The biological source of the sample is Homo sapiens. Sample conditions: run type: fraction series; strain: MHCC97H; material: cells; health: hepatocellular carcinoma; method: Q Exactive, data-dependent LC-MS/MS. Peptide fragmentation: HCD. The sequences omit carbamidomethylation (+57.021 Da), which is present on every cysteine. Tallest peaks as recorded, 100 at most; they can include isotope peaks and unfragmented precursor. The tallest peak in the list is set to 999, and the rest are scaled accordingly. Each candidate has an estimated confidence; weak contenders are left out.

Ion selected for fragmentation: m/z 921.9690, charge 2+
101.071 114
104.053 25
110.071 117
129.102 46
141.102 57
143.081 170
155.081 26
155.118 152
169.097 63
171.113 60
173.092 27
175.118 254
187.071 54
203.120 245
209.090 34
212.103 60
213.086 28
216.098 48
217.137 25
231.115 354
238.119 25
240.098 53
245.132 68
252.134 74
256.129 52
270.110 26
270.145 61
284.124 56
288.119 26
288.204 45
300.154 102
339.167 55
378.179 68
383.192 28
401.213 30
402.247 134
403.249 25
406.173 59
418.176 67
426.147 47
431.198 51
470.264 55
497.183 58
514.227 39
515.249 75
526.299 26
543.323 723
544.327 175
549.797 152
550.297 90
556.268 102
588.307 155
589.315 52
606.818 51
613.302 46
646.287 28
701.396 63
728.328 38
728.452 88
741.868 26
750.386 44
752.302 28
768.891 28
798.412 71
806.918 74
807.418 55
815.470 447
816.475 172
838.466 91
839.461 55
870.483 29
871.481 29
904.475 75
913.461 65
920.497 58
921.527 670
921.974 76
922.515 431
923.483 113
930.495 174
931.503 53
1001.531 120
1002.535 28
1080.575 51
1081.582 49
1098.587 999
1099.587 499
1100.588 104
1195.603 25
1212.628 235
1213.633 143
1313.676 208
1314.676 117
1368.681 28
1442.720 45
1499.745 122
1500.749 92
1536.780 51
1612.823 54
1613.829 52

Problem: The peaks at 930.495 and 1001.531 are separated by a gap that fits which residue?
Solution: The difference is 71.036, which corresponds to alanine (A), residue mass 71.037.

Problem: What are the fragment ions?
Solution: 728.452 -> y7, 815.470 -> y8 +S, 930.495 -> y9 +D, 1001.531 -> y10 +A, 1098.587 -> y11 +P, 549.797 -> y11^2, 1212.628 -> y12 +N, 606.818 -> y12^2, 1313.676 -> y13 +T, 1442.720 -> y14 +E, 1499.745 -> y15 +G, 750.386 -> y15^2, 1612.823 -> y16 +L, 806.918 -> y16^2, 231.115 -> b2 +VM, 401.213 -> b4 +LG, 1080.575 -> y11-18, 1195.603 -> y12-17, 741.868 -> y15-17^2, 798.412 -> y16-17^2, 613.302 -> b6-18, 728.328 -> b7-17, 203.120 -> a2, 913.461 -> precursor-17^2, 921.974 -> precursor^2, 141.102 -> internal PA-28, 155.081 -> internal PG, 169.097 -> internal PA, 171.113 -> internal LG, 187.071 -> internal GE, 212.103 -> internal NP, 216.098 -> internal TN, 217.137 -> internal ML-28, 238.119 -> internal PGT-18, 245.132 -> internal ML, 256.129 -> internal PGT, 284.124 -> internal PAD, 288.119 -> internal GET, 300.154 -> internal LGE, 104.053 -> imm(M), 550.297 -> y11^2 M+1, 807.418 -> y16^2 M+1, 816.475 -> y8 M+1, 931.503 -> y9 M+1, 1002.535 -> y10 M+1, 1081.582 -> y11-18 M+1, 1099.587 -> y11 M+1, 1100.588 -> y11 M+2, 1213.633 -> y12 M+1, 1314.676 -> y13 M+1, 1500.749 -> y15 M+1, 1613.829 -> y16 M+1

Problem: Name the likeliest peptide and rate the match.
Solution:
1) VMLGETNPADSKPGTIRG (95%)

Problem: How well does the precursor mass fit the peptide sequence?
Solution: By calculation the m/z is 921.9725, which means an error of -3.9 ppm.